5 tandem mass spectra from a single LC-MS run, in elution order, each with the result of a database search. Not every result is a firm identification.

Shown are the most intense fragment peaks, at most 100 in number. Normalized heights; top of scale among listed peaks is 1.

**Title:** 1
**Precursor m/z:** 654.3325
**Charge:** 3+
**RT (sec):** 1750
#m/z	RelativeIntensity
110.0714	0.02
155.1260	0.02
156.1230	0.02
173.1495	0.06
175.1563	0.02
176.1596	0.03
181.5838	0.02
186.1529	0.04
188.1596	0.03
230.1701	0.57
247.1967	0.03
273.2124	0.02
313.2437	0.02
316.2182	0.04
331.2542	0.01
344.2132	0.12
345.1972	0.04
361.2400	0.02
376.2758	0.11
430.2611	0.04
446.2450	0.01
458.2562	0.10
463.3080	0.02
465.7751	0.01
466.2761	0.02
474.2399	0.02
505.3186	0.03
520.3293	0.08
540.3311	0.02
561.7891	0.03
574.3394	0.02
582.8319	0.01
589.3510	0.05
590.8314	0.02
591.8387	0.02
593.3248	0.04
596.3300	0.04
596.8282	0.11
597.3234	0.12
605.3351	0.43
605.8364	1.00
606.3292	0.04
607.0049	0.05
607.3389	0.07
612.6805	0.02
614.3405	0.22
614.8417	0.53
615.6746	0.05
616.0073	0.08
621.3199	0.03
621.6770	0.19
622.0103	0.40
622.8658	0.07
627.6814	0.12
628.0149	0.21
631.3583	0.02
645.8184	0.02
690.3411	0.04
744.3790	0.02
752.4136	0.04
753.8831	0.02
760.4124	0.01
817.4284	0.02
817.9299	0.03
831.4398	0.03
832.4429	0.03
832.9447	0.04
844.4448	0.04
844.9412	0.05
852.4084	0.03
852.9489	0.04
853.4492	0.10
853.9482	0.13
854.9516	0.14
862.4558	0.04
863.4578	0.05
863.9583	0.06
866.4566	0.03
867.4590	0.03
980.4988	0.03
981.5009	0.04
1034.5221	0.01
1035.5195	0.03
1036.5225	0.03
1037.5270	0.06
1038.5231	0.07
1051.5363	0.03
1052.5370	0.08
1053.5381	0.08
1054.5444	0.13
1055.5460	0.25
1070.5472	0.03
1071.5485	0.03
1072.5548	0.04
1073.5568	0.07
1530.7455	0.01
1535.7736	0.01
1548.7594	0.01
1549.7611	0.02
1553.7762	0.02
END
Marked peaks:
y1 +K[TMT6plex]	376.28
y8^2	744.38
b1 +[TMT6plex]-D	345.20
b2 +E	474.24
y6-98^2	574.34
y7-98^2	631.36
a2	446.25
precursor-98^3	621.68
tag ion	230.17
precursor-98^3 13C	622.01
Interpretation: [TMT6plex]-DEQNS[Phospho]SEEK[TMT6plex]K[TMT6plex], uncertain, 50%; [TMT6plex]-DEQNSS[Phospho]EEK[TMT6plex]K[TMT6plex], uncertain, 40%

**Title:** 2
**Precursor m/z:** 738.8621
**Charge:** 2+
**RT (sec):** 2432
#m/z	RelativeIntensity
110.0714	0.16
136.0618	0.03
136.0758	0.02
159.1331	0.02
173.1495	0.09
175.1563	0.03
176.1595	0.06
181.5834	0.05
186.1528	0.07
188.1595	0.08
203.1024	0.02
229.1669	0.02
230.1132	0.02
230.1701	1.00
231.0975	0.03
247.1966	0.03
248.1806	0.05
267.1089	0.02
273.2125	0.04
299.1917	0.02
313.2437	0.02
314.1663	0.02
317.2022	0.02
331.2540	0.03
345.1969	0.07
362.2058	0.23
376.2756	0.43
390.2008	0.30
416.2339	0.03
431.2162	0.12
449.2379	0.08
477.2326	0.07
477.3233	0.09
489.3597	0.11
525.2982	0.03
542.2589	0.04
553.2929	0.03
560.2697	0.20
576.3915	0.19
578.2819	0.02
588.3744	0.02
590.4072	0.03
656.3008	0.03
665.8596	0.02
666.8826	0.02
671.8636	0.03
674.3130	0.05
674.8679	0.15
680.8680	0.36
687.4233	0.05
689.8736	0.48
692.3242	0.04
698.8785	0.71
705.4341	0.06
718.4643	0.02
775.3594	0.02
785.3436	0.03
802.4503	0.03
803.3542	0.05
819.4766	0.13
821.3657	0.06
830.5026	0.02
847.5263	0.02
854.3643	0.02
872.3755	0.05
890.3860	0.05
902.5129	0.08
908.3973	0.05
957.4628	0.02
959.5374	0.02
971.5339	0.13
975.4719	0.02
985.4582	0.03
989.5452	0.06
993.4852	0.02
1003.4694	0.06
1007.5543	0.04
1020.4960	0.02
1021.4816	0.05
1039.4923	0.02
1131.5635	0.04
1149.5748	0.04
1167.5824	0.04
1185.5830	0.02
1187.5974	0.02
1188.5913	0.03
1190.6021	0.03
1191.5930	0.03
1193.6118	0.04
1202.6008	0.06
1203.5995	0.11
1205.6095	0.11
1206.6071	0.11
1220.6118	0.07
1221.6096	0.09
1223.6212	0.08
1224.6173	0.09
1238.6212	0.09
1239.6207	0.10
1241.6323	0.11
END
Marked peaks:
y1 +K[TMT6plex]	376.28
y2 +L	489.36
y3 +S	576.39
y4 +E	705.43
y5 +N	819.48
b1 +[TMT6plex]-C[Carbamidomethyl]	390.20
b2 +S	477.23
y4-18	687.42
y5-17	802.45
y6-98	902.51
y7-98	989.55
b3-98	560.27
b4-98	674.31
b5-98	803.35
b6-98	890.39
b7-98	1003.47
a1	362.21
a2	449.24
precursor-98^2	689.87
tag ion	230.17
Interpretation: [TMT6plex]-C[Carbamidomethyl]ST[Phospho]NESLK[TMT6plex], secure, 99%
Modified residues: a TMT 6/10/11-plex tag on the N-terminus, carbamidomethylation on C1, phosphorylation on T3 and a TMT 6/10/11-plex tag on K8
Formula: C52[13C]8H104N13[15N]2O23PS
Matched intensity: 44%
Bond coverage: 7 of 7

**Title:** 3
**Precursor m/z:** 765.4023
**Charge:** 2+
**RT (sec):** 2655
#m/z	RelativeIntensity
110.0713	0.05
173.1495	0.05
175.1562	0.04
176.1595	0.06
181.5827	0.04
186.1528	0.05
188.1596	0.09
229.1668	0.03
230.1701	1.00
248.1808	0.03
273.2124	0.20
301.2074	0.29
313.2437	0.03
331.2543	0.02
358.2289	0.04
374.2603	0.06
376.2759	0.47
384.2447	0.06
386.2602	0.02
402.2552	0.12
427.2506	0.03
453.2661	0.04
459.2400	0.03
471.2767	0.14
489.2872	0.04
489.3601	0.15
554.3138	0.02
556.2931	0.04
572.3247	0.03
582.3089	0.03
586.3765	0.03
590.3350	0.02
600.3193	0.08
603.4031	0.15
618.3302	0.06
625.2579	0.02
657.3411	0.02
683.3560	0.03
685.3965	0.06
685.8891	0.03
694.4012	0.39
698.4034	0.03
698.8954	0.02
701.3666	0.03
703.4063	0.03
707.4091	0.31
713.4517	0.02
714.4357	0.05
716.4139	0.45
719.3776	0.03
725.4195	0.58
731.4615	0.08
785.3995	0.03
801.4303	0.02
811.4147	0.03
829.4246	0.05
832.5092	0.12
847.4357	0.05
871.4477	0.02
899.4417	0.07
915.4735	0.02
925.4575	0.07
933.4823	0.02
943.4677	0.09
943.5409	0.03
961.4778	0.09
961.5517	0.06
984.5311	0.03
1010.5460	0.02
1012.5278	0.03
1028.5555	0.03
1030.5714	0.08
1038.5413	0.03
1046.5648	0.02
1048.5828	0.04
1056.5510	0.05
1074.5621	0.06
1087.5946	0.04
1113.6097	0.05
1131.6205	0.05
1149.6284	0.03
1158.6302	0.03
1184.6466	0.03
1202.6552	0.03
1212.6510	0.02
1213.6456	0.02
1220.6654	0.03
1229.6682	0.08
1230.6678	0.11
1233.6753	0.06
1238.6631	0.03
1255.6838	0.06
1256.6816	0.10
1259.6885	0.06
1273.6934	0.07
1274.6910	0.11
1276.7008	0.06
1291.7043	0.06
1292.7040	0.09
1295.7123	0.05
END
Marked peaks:
y1 +K[TMT6plex]	376.28
y2 +I	489.36
y3 +N	603.40
y4 +Q	731.46
y5 +T	832.51
y6 +E	961.55
b1 +[TMT6plex]-A	301.21
b2 +T	402.26
y3-17	586.38
y4-18	713.45
y4-17	714.44
y6-18	943.54
y7-98	1030.57
y8-98	1131.62
b2-18	384.24
b3-98	471.28
b4-98	600.32
b5-98	701.37
b6-98	829.42
b7-98	943.47
b8-98	1056.55
a1	273.21
a2	374.26
precursor-98^2	716.41
tag ion	230.17
Interpretation: [TMT6plex]-ATS[Phospho]ETQNIK[TMT6plex], favoured, 80%; [TMT6plex]-ATSET[Phospho]QNIK[TMT6plex], outside chance, 15%

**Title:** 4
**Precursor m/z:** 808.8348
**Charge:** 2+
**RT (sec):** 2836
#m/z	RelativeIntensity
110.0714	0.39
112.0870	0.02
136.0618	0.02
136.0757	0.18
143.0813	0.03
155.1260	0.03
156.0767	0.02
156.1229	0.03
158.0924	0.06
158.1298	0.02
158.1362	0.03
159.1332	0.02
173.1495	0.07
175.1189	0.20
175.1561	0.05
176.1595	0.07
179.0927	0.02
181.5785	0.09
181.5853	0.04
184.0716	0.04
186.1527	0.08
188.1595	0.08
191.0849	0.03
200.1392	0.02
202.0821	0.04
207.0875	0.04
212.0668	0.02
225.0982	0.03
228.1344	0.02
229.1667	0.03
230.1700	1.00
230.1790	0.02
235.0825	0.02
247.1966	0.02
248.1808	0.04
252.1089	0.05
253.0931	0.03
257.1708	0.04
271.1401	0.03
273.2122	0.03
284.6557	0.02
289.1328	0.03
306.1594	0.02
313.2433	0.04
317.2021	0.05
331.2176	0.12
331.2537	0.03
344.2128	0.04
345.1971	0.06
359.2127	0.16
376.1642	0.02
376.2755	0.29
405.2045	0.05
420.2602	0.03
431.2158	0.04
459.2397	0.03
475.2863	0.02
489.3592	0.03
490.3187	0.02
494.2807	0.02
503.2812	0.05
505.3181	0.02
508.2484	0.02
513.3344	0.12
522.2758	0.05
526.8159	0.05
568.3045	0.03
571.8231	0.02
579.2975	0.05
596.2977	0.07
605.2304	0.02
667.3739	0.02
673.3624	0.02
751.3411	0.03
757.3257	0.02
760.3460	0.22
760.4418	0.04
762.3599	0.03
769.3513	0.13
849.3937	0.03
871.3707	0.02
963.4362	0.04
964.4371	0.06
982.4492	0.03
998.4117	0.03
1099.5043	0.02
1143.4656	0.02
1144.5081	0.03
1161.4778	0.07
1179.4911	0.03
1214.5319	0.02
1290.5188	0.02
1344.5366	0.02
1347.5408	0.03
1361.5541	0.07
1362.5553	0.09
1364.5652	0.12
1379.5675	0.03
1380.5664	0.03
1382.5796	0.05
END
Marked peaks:
y1 +R	175.12
y2 +M	306.16
y6	757.33
y7 +N	871.37
b1 +[TMT6plex]-E	359.21
b2 +Y	522.28
b3 +G	579.30
y1-17	158.09
y2-17	289.13
y3-17	376.16
b5-98	762.36
b6-98	849.39
b7-98	963.44
a1	331.22
a2	494.28
Imm-R-17	112.09
Imm-Y	136.08
tag ion	230.17
Interpretation: [TMT6plex]-EYGS[Phospho]NSNYSMR, secure, 98%
Modified residues: a TMT 6/10/11-plex tag on the N-terminus and phosphorylation on S4
Formula: C61[13C]4H99N17[15N]O26PS
Matched intensity: 34%
Bond coverage: 7 of 10
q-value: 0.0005

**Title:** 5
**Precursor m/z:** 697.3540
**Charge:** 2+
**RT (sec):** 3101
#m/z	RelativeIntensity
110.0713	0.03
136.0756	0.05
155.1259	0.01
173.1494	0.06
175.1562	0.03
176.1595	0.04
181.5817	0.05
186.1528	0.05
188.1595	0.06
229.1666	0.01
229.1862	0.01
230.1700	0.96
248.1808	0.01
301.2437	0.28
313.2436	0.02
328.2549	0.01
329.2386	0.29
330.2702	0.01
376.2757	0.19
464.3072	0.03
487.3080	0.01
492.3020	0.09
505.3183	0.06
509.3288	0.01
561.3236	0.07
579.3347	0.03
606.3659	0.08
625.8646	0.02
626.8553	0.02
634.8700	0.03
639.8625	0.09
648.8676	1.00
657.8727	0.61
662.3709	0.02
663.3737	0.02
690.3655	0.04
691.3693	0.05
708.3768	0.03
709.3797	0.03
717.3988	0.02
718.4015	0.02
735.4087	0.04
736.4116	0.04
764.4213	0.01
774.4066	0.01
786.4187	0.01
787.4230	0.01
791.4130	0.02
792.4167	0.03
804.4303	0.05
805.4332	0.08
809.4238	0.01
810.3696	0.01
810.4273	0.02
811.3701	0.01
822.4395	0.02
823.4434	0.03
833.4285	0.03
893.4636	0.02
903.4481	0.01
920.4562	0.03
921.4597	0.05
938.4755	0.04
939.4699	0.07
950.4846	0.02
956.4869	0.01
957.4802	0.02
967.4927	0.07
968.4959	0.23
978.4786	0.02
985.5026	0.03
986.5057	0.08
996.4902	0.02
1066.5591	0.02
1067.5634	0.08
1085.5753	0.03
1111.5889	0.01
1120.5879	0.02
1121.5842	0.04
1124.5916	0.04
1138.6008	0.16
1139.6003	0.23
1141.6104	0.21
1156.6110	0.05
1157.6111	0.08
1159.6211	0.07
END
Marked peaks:
y1 +K[TMT6plex]	376.28
y2 +E	505.32
y3 +T	606.37
y4 +E	735.41
b1 +[TMT6plex]-V	329.24
b2 +Y	492.30
y2-18	487.31
y4-18	717.40
y5-98	804.43
y6-98	967.49
b3-98	561.32
b4-98	690.37
b5-98	791.41
b6-98	920.46
a1	301.24
a2	464.31
Imm-Y	136.08
tag ion	230.17
Interpretation: [TMT6plex]-VYS[Phospho]ETEK[TMT6plex], probable, 95%
Modified residues: a TMT 6/10/11-plex tag on the N-terminus, phosphorylation on S3 and a TMT 6/10/11-plex tag on K7
Formula: C53[13C]8H99N10[15N]2O22P
Matched intensity: 35%
Bond coverage: 6 of 6

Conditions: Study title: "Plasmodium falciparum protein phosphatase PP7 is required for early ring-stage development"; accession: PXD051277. Sample: Plasmodium falciparum 3D7. Sample conditions: strain: 3D7 DiCre PP7-HA:loxP; material: schizonts (saponin-lysed parasite pellet); medium: RPMI 1640 with Albumax II in human erythrocytes; extract: SMOAC phosphopeptide enrichment, basic reversed-phase fractionation; tmt channels: vehicle (DMSO) vs rapamycin-induced PP7 disruption, 5 each; fraction: fraction 4. Digestion was done with trypsin. The fragmentation method was HCD, and the measurements were made on Orbitrap Eclipse.